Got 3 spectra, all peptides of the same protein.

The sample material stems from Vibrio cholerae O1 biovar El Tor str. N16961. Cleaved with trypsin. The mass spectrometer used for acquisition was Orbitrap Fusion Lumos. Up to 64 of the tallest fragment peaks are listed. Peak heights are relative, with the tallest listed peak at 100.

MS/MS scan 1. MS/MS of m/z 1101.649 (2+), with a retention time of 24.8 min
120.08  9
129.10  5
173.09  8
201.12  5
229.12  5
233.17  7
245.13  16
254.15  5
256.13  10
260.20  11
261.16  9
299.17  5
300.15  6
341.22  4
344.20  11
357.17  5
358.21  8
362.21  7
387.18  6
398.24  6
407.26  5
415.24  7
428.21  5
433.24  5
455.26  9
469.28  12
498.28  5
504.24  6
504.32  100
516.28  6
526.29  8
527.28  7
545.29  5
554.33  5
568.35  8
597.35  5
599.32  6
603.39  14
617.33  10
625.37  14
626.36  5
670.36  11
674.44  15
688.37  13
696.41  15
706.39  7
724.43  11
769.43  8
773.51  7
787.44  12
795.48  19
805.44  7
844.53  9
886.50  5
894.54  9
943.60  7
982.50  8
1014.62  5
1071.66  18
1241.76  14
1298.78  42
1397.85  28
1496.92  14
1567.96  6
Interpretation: FLTATTAVVGGLGAVAVAVPFIK [0.99]
What each peak is:
  504.32 y4+
  1298.78 y14+
  1397.85 y15+
  1071.66 y11+
  245.13 internal PF
  674.44 y6+
  603.39 y5+
  1241.76 y13+
  1496.92 y16+
  688.37 b7-H2O+
  787.44 b8-H2O+
  260.20 y2+
  344.20 b3-H2O+
  617.33 b6-H2O+
  120.08 imm(F)
  844.53 y8+
  261.16 b2+
  358.21 internal PFI
  173.09 internal TA
  706.39 b7+
  943.60 y9+
  415.24 b4-H2O+
  233.17 a2+
  362.21 b3+
  805.44 b8+
  1567.96 y17+
  516.28 b5-H2O+
  886.50 b9-H2O+
  129.10 y1-H2O+
  299.17 internal GLGA
  433.24 b4+
  407.26 y3+
  341.22 internal LGAV

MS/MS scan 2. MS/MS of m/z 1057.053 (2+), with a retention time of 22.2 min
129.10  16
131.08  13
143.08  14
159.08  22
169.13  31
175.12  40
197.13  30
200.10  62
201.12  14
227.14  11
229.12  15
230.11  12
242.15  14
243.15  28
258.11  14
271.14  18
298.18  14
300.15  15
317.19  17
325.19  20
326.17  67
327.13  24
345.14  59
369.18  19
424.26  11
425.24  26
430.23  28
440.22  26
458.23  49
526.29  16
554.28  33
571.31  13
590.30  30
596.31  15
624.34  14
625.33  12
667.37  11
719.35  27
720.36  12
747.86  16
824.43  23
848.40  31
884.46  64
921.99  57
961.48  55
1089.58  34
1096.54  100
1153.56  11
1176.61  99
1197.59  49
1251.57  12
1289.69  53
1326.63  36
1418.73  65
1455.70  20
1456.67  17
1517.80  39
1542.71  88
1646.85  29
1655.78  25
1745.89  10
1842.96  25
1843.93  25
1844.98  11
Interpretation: AAGAPVEVEISKLEEGQMVR [0.99]
What each peak is:
  1176.61 y10+
  326.17 internal PVE
  1418.73 y12+
  200.10 b3+
  921.99 y16++
  961.48 y8+
  1289.69 y11+
  175.12 y1+
  1517.80 y13+
  1089.58 y9+
  554.28 internal PVEVE
  848.40 y7+
  590.30 y5+
  1646.85 y14+
  243.15 a4+
  719.35 y6+
  425.24 internal PVEV
  1842.96 y16+
  824.43 b9+
  325.19 internal GAPV
  271.14 b4+
  596.31 b7+
  143.08 b2+
  667.37 internal PVEVEI
  1745.89 y15+

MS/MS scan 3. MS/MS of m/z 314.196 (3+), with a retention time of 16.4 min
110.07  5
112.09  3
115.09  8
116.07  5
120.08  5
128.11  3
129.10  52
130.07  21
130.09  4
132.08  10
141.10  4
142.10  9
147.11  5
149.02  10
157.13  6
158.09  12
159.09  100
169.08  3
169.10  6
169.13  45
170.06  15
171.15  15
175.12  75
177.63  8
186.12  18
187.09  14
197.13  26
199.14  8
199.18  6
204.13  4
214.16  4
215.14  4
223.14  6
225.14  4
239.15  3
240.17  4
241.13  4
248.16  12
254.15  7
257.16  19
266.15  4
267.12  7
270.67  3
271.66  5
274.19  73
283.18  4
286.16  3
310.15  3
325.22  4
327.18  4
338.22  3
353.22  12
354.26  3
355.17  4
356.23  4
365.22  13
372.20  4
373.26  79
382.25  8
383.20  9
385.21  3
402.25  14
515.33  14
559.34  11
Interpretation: GKPVWVVR [0.98]
What each peak is:
  159.09 imm(W)
  373.26 y3+
  175.12 y1+
  274.19 y2+
  169.13 internal PV-CO
  197.13 internal PV
  257.16 y2-NH3+
  186.12 b2+
  171.15 internal VV-CO
  365.22 b4-NH3+
  158.09 y1-NH3+
  559.34 y4+
  382.25 b4+
  199.14 internal VV
  169.10 b2-NH3+
  271.66 y4-NH3++
  266.15 b3-NH3+
  356.23 y3-NH3+
  325.22 internal KPV
  283.18 b3+
  286.16 internal VW
  112.09 imm(R-NH3)

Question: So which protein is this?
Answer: Ubiquinol-cytochrome c reductase iron-sulfur subunit (VC_0573, Q9KUE8).

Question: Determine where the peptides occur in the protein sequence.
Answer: FLTATTAVVGGLGAVAVAVPFIK (13-35), AAGAPVEVEISKLEEGQMVR (45-64), GKPVWVVR (69-76).

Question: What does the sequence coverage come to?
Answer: Sequence coverage is 26% (51 of 197 residues).